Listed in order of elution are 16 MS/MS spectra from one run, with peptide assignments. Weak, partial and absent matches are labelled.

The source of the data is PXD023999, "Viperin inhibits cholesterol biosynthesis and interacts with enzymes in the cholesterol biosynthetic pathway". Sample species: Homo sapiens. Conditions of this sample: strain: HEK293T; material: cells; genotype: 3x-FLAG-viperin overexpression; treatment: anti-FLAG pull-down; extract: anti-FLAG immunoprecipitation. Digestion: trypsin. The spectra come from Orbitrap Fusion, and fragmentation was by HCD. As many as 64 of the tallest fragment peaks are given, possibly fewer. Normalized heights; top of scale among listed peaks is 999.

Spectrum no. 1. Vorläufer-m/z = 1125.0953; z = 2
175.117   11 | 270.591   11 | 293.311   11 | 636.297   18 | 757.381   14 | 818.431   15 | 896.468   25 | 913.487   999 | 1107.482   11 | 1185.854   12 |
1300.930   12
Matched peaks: 175.117 is y1, 913.487 is b8, 896.468 is b8-NH3
Shortlist:
1) LRGLMNDIASSAVMGLIETTR with an M+1 precursor - very weak

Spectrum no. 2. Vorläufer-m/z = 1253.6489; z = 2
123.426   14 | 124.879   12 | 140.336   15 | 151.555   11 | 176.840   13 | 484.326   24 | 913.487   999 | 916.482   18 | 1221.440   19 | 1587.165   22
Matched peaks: no assignments
Shortlist: none found

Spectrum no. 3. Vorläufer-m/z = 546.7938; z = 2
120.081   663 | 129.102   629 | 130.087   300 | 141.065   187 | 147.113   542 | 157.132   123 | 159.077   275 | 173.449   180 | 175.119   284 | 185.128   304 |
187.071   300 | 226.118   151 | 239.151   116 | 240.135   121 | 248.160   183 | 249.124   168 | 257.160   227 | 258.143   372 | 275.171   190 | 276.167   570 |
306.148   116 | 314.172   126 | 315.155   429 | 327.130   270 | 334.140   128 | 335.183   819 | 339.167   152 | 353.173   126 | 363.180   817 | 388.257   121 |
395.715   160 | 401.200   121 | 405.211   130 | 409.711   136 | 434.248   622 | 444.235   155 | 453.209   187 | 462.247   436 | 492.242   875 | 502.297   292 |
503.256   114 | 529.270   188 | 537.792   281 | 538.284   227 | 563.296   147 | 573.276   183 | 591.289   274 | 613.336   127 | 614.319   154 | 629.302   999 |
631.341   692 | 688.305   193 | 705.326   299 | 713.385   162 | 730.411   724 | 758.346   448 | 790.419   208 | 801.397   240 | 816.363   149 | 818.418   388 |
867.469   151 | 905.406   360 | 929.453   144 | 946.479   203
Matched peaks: 147.113 is y1, 275.171 is y2, 388.257 is y3, 502.297 is y4, 631.341 is y5, 730.411 is y6, 867.469 is y7, 226.118 is b2, 363.180 is b3, 462.247 is b4, 591.289 is b5, 705.326 is b6, 353.173 is b6++, 818.418 is b7, 409.711 is b7++, 946.479 is b8, 129.102 is y1-H2O, 130.087 is y1-NH3, 257.160 is y2-H2O, 258.143 is y2-NH3, 613.336 is y5-H2O, 614.319 is y5-NH3, 713.385 is y6-NH3, 444.235 is b4-H2O, 573.276 is b5-H2O, 688.305 is b6-NH3, 801.397 is b7-NH3, 401.200 is b7-NH3++, 929.453 is b8-NH3, 335.183 is a3, 434.248 is a4, 563.296 is a5, 790.419 is a7, 537.792 is precursor-H2O++, 538.284 is precursor-NH3++
Shortlist:
1) KN[Ammonia-loss]HVENLQK - moderate

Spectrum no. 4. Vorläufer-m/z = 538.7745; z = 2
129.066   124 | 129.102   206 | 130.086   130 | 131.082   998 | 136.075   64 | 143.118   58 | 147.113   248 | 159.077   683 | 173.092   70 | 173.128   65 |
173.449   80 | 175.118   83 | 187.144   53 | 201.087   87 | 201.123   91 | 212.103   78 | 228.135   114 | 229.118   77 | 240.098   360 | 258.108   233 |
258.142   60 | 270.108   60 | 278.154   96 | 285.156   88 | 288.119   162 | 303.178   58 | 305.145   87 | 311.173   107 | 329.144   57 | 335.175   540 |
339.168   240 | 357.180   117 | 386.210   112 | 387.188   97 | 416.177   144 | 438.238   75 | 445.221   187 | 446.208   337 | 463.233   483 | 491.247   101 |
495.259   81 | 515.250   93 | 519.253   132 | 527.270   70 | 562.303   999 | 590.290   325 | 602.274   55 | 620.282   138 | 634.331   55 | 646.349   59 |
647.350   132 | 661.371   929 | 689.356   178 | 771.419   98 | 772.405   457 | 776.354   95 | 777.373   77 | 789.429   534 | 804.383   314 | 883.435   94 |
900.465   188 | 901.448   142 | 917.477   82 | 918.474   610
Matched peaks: 147.113 is y1, 278.154 is y2, 335.175 is y3, 463.233 is y4, 562.303 is y5, 661.371 is y6, 789.429 is y7, 918.474 is y8, 495.259 is y9++, 159.077 is b2, 288.119 is b3, 416.177 is b4, 515.250 is b5, 129.102 is y1-H2O, 130.086 is y1-NH3, 445.221 is y4-H2O, 446.208 is y4-NH3, 772.405 is y7-NH3, 900.465 is y8-H2O, 901.448 is y8-NH3, 270.108 is b3-H2O, 131.082 is a2, 173.092 is int AE-CO, 201.087 is int AE, 228.135 is int QV, 240.098 is int EQ-H2O, 258.108 is int EQ, 285.156 is int VQG, 329.144 is int AEQ, 339.168 is int EQV-H2O, 357.180 is int EQV
Shortlist:
1) SAEQVVQGMK - very strong
Formula: C44H77N13O16S
Monoisotopic mass: 1075.5332 Da
Matched intensity: 74%
Source protein: Thioredoxin domain-containing protein 12 (TXNDC12, O95881)
Protein's organism: Homo sapiens
Termini: one end was not made by the enzyme

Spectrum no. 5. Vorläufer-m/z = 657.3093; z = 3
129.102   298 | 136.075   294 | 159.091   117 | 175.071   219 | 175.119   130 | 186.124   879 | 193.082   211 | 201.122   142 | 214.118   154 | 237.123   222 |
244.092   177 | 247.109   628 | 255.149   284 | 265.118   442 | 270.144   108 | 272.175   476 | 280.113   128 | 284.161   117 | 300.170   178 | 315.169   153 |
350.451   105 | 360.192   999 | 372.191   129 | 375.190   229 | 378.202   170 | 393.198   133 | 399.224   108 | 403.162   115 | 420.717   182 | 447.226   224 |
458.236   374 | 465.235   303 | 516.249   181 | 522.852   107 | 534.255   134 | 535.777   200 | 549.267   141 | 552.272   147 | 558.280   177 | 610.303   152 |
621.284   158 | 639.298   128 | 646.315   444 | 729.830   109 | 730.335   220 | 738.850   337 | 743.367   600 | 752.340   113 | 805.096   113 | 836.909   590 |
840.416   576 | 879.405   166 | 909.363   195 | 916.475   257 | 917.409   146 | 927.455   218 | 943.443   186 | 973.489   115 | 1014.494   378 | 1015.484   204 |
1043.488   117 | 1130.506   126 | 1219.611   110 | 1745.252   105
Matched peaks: 549.267 is y5, 646.315 is y6, 743.367 is y7, 372.191 is y7++, 840.416 is y8, 420.717 is y8++, 927.455 is y9, 214.118 is b2, 1043.488 is b9, 1130.506 is b10, 129.102 is y1-H2O, 639.298 is y12-H2O++, 186.124 is a2, 300.170 is a3, 1015.484 is a9, 315.169 is int VNT
Shortlist:
1) [Carbamidomethyl]-GVNTVFHC[Carbamidomethyl]ASPPPSSNNK - very weak

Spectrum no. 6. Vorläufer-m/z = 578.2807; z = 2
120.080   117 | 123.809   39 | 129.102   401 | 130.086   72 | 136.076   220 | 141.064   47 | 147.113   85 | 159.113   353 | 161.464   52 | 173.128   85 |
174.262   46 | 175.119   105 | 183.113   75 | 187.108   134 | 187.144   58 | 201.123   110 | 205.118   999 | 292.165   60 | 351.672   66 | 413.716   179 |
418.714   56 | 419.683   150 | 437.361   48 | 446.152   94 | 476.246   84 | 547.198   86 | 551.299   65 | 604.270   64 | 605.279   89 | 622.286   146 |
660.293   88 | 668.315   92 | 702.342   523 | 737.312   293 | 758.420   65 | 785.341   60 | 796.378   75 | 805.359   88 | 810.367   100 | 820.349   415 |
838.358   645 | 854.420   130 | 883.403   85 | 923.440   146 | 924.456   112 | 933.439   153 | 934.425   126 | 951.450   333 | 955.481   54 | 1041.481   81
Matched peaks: 205.118 is y2, 292.165 is b2, 622.286 is b5, 737.312 is b6, 838.358 is b7, 419.683 is b7++, 951.450 is b8, 187.108 is y2-H2O, 604.270 is b5-H2O, 820.349 is b7-H2O, 933.439 is b8-H2O, 934.425 is b8-NH3, 810.367 is a7, 173.128 is int LS-CO, 183.113 is int LS-H2O, 201.123 is int LS, 446.152 is int SNED, 136.076 is Imm-Y
Shortlist:
1) KYSNEDTLSV - very strong
Formula: C49H78N12O20
Monoisotopic mass: 1154.5455 Da
Matched intensity: 54%
Source protein: Elongation factor 1-gamma (EEF1G, P26641)
Protein's organism: Homo sapiens
Termini: one end was not made by the enzyme

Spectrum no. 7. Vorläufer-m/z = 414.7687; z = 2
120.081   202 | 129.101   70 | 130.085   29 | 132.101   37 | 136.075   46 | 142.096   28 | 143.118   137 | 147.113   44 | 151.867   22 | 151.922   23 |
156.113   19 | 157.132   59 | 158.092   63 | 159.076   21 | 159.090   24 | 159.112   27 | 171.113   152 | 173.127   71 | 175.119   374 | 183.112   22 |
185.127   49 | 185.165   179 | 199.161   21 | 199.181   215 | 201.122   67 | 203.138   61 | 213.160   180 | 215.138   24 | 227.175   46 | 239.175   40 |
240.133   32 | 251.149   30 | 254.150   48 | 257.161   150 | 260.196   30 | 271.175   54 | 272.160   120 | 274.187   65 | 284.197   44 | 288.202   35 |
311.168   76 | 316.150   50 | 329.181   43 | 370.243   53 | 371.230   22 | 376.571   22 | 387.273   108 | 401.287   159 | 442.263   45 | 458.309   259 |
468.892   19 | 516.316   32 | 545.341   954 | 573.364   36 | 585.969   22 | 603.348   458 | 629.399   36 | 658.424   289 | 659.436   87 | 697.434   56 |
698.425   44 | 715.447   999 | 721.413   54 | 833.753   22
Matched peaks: 175.119 is y1, 274.187 is y2, 387.273 is y3, 458.309 is y4, 545.341 is y5, 658.424 is y6, 715.447 is y7, 171.113 is b2, 284.197 is b3, 371.230 is b4, 442.263 is b5, 158.092 is y1-NH3, 257.161 is y2-NH3, 370.243 is y3-NH3, 697.434 is y7-H2O, 698.425 is y7-NH3, 143.118 is a2, 157.132 is int AI-CO, 159.076 is int SA, 173.127 is int LS-CO, 183.112 is int LS-H2O, 185.127 is int AI, 185.165 is int IV-CO, 201.122 is int LS, 213.160 is int IV, 254.150 is int LSA-H2O, 272.160 is int LSA, 329.181 is int GLSA
Shortlist:
1) LGLSAIVR - very strong
Formula: C37H69N11O10
Monoisotopic mass: 827.5229 Da
Matched intensity: 68%
Source protein: Phosphatidate cytidylyltransferase, mitochondrial (TAMM41, Q96BW9)
Protein's organism: Homo sapiens

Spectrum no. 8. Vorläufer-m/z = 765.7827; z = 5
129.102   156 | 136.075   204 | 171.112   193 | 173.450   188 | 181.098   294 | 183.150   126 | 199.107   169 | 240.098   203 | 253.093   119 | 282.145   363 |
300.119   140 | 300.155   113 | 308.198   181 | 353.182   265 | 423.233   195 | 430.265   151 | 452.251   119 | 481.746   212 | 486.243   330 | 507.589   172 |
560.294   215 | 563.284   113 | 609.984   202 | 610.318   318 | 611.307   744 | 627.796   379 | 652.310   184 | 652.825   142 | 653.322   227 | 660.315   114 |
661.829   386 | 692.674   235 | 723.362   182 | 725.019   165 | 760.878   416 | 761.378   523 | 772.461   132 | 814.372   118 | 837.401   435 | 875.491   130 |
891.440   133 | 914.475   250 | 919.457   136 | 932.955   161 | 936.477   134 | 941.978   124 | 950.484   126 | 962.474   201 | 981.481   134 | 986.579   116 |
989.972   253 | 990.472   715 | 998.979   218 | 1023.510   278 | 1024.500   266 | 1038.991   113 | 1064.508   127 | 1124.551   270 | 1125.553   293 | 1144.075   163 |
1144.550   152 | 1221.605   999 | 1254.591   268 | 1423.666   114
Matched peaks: 423.233 is y3, 560.294 is y4, 723.362 is y5, 837.401 is y6, 936.477 is y7, 1023.510 is y8, 1124.551 is y9, 1221.605 is y10, 611.307 is y10++, 661.829 is y11++, 760.878 is y13++, 507.589 is y13+++, 914.475 is y16++, 609.984 is y16+++, 998.979 is b17++, 652.825 is y11-H2O++, 653.322 is y11-NH3++, 240.098 is b2-NH3, 353.182 is b3-NH3, 452.251 is b4-NH3, 932.955 is b16-NH3++, 989.972 is b17-H2O++, 990.472 is b17-NH3++, 1038.991 is b18-NH3++, 171.112 is int PT-CO, 181.098 is int PT-H2O, 199.107 is int PT, 282.145 is int PTT-H2O, 300.155 is int PTT, 308.198 is int PPL, 136.075 is Imm-Y, 610.318 is y16+++ isotope, 761.378 is y13++ isotope, 1125.553 is y9 isotope
Shortlist:
1) QQLVLRGPDETKEEEEDPPLPTTPTSVNYHFTR with an M+1 precursor - strong
Formula: C167H259N45O58
Monoisotopic mass: 3822.8701 Da
Matched intensity: 66%
Source protein: S-adenosylmethionine-dependent nucleotide dehydratase RSAD2 (RSAD2, Q8WXG1)
Protein's organism: Homo sapiens

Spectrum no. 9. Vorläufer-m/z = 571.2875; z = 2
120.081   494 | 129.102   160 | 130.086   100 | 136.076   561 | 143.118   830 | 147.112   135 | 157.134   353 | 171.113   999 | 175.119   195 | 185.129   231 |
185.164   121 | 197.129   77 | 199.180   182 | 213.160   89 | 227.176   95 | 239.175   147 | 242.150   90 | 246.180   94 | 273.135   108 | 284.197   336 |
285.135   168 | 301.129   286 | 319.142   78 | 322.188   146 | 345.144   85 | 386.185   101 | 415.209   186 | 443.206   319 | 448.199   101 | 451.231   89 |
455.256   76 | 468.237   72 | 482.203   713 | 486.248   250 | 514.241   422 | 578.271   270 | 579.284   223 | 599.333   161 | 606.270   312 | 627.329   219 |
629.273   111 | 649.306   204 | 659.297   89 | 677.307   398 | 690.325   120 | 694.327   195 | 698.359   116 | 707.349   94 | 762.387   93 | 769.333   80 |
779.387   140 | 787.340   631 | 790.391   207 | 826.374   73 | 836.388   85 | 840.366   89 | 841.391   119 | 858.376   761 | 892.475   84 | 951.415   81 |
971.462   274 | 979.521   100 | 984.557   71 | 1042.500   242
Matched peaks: 345.144 is y2, 482.203 is y3, 629.273 is y4, 787.340 is y6, 858.376 is y7, 971.462 is y8, 1042.500 is y9, 171.113 is b2, 284.197 is b3, 769.333 is y6-H2O, 840.366 is y7-H2O, 143.118 is a2, 157.134 is int AL-CO, 185.129 is int AL, 242.150 is int LAG, 273.135 is int HY-CO, 285.135 is int FH, 301.129 is int HY, 386.185 is int TFH, 443.206 is int GTFH, 448.199 is int FHY, 120.081 is Imm-F, 136.076 is Imm-Y
Shortlist:
1) VALAGTFHYY - very strong
Formula: C56H76N12O14
Monoisotopic mass: 1140.5604 Da
Matched intensity: 56%
Source protein: Sterol-4-alpha-carboxylate 3-dehydrogenase, decarboxylating (NSDHL, Q15738)
Protein's organism: Homo sapiens
Termini: one end was not made by the enzyme

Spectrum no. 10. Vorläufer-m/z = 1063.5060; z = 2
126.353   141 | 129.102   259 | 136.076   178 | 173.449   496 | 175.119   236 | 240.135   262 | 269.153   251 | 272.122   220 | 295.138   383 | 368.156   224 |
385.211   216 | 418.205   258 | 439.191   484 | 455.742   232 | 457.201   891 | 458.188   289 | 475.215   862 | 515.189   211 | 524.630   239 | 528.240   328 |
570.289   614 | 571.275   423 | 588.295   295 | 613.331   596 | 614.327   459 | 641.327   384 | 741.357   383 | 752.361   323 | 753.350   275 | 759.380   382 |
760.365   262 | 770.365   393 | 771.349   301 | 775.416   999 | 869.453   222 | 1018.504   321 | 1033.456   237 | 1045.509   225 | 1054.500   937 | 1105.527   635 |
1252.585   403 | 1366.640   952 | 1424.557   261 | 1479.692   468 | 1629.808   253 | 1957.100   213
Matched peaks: 175.119 is y1, 418.205 is y3, 775.416 is y6, 1018.504 is y9, 1105.527 is y10, 1252.585 is y11, 1366.640 is y12, 759.380 is b7, 741.357 is b7-H2O, 1054.500 is precursor-NH3++
Shortlist:
1) EAGMEKINFSGGEPFLQDR with an M+1 precursor - strong
Formula: C92H141N25O31S
Monoisotopic mass: 2123.9946 Da
Matched intensity: 31%
Source protein: S-adenosylmethionine-dependent nucleotide dehydratase RSAD2 (RSAD2, Q8WXG1)
Protein's organism: Homo sapiens

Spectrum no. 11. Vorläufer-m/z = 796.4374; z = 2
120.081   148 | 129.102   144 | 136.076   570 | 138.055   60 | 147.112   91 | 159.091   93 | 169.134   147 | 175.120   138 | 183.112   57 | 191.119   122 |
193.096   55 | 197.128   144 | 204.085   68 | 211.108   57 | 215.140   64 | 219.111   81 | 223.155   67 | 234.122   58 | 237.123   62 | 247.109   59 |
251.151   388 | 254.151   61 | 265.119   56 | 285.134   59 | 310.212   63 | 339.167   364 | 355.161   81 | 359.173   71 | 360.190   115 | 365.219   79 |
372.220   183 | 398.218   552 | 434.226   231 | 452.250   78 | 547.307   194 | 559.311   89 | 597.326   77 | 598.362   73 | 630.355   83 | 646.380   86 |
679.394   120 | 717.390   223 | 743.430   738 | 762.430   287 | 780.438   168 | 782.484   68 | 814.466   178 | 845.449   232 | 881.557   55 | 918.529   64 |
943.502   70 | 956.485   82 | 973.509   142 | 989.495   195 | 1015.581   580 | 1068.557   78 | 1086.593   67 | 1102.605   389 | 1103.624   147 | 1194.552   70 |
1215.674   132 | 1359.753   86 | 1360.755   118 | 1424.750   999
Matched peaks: 147.112 is y1, 918.529 is y9, 1015.581 is y10, 1102.605 is y11, 1215.674 is y12, 219.111 is b2, 129.102 is y1-H2O, 814.466 is y8-NH3, 359.173 is b4-H2O, 191.119 is a2, 120.081 is Imm-F
Shortlist:
1) AFGTLSPSLGNSSILK - strong
Formula: C71H118N18O23
Monoisotopic mass: 1590.8617 Da
Matched intensity: 19%
Source protein: Nuclear pore complex protein Nup153 (NUP153, P49790)
Protein's organism: Homo sapiens
Termini: one end was not made by the enzyme

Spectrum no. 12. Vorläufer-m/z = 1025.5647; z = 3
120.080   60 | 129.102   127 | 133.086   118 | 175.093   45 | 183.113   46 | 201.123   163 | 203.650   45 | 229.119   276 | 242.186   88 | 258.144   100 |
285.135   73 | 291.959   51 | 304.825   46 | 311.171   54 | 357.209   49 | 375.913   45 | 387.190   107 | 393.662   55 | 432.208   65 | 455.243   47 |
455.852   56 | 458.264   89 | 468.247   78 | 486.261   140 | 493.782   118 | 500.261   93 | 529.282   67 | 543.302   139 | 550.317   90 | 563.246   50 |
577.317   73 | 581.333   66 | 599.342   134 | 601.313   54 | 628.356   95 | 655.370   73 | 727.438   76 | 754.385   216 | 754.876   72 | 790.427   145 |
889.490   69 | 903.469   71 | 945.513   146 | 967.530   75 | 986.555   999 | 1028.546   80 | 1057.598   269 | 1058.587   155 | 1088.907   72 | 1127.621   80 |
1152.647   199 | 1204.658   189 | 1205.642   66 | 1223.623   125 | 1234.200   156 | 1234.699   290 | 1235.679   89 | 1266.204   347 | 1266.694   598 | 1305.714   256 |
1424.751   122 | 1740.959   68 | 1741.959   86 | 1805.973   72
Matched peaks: 1266.204 is y22++, 201.123 is b2, 986.555 is b9, 727.438 is y6-NH3, 543.302 is y9-NH3++, 1127.621 is y20-NH3++, 1234.200 is y22-CH4SO++, 183.113 is b2-H2O, 458.264 is int LTKD, 120.080 is Imm-F, 1234.699 is y22-CH4SO++ isotope
Shortlist:
1) VTLLDLM[Oxidation]IAKITSDEPLTKDDIPVFLR with an M+2 precursor - very weak

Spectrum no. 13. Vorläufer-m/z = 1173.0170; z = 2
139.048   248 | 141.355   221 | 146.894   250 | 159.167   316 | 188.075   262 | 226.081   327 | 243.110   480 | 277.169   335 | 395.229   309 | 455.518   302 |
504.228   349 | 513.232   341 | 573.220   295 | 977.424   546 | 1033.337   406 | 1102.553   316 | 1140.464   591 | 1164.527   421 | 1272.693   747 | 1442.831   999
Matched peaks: 395.229 is y3, 1164.527 is y9
Shortlist:
1) GTFGQLTC[Carbamidomethyl]EWQYSFDEFTK with an M+1 precursor - weak

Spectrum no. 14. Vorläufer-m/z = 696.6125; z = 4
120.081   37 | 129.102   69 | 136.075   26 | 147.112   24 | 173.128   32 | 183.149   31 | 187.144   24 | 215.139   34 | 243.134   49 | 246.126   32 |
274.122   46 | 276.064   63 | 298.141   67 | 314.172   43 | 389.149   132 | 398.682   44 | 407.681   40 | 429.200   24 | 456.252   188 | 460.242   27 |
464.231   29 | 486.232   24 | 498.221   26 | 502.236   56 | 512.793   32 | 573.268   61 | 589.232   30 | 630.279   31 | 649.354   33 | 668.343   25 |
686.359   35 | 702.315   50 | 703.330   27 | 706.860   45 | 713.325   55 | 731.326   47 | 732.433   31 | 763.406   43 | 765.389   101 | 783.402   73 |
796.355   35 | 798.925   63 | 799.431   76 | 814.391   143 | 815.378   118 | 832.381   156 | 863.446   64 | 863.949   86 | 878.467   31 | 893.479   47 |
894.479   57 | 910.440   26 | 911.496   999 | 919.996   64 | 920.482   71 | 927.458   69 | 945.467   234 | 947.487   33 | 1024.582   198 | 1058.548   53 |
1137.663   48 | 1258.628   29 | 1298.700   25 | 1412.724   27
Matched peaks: 147.112 is y1, 460.242 is y4, 911.496 is y8, 456.252 is y8++, 1024.582 is y9, 512.793 is y9++, 1137.663 is y10, 649.354 is y11++, 1412.724 is y12, 706.860 is y12++, 763.406 is y13++, 798.925 is y14++, 863.446 is y15++, 919.996 is y16++, 486.232 is b5, 573.268 is b6, 630.279 is b7, 731.326 is b8, 832.381 is b9, 945.467 is b10, 1058.548 is b11, 1258.628 is b13, 686.359 is b14++, 129.102 is y1-H2O, 893.479 is y8-H2O, 713.325 is b8-H2O, 927.458 is b10-H2O, 464.231 is b10-H2O++, 815.378 is b16-NH3++, 187.144 is int TL-CO, 215.139 is int TL, 243.134 is int LE, 246.126 is int C[Carbamidomethyl]I-CO, 274.122 is int C[Carbamidomethyl]I, 276.064 is int DC[Carbamidomethyl], 314.172 is int LEA, 389.149 is int LDC[Carbamidomethyl], 429.200 is int EALD, 502.236 is int LDC[Carbamidomethyl]I, 799.431 is y14++ isotope, 863.949 is y15++ isotope
Shortlist:
1) KDGNASGTTLLEALDC[Carbamidomethyl]ILPPTRPTDK - very strong
Formula: C118H199N33O42S
Monoisotopic mass: 2782.4171 Da
Matched intensity: 77%

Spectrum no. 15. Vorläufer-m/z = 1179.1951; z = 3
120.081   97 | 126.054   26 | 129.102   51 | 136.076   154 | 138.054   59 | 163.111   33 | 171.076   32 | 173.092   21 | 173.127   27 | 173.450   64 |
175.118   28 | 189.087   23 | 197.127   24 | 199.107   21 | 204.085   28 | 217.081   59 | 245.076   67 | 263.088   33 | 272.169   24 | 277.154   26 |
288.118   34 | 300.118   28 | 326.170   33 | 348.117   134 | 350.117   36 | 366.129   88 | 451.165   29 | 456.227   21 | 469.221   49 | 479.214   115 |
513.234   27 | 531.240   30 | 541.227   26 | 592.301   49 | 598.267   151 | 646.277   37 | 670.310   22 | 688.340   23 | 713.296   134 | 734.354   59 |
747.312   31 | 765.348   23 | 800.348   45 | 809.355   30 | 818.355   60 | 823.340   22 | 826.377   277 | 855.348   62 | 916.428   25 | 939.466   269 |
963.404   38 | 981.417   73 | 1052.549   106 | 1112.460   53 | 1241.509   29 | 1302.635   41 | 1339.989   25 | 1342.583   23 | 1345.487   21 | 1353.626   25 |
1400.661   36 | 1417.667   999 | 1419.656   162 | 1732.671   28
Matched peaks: 175.118 is y1, 469.221 is y9++, 1353.626 is y13, 120.081 is Imm-F, 136.076 is Imm-Y
Shortlist:
1) NLFFQC[Carbamidomethyl]MSQTLPTSN[Deamidated]YFTTVSESLADDSSSR with an M+1 precursor - very weak
2) NLFFQ[Deamidated]C[Carbamidomethyl]MSQTLPTSNYFTTVSESLADDSSSR with an M+1 precursor - very weak
3) EGPGPEDTVQDNLGAAGAEEEQEEHQKC[Carbamidomethyl]QQPR with an M+2 precursor - very weak
4) NLFFQC[Carbamidomethyl]MSQ[Deamidated]TLPTSNYFTTVSESLADDSSSR with an M+1 precursor - very weak

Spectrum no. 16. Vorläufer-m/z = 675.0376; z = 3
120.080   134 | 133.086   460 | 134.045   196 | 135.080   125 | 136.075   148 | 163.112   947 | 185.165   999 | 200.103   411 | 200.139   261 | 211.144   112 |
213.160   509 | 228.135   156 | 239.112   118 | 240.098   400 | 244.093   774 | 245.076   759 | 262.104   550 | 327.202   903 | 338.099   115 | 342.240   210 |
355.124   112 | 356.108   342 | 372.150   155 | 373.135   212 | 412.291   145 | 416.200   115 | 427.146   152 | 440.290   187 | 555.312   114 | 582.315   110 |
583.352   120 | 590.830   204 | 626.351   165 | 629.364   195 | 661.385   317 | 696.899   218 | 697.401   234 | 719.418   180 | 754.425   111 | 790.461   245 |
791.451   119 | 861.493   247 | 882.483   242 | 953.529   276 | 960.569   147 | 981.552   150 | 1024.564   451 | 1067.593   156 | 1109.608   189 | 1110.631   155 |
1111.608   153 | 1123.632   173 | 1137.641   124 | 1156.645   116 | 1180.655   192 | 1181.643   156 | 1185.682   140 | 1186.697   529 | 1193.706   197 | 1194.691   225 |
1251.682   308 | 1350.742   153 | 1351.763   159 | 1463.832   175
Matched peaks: 134.045 is y1, 262.104 is y2, 213.160 is b2, 327.202 is b3, 440.290 is b4, 1193.706 is b11, 661.385 is b12++, 696.899 is b13++, 1463.832 is b14, 244.093 is y2-H2O, 245.076 is y2-NH3, 372.150 is y3-H2O, 373.135 is y3-NH3, 185.165 is a2, 412.291 is a4, 136.075 is Imm-Y, 697.401 is b13++ isotope
Shortlist:
1) LVNLYGLLHGLQAAVAQQD - very strong
Formula: C91H147N25O27
Monoisotopic mass: 2022.0898 Da
Matched intensity: 40%
Source protein: Rho guanine nucleotide exchange factor 2 (ARHGEF2, Q92974)
Protein's organism: Homo sapiens
Termini: one end was not made by the enzyme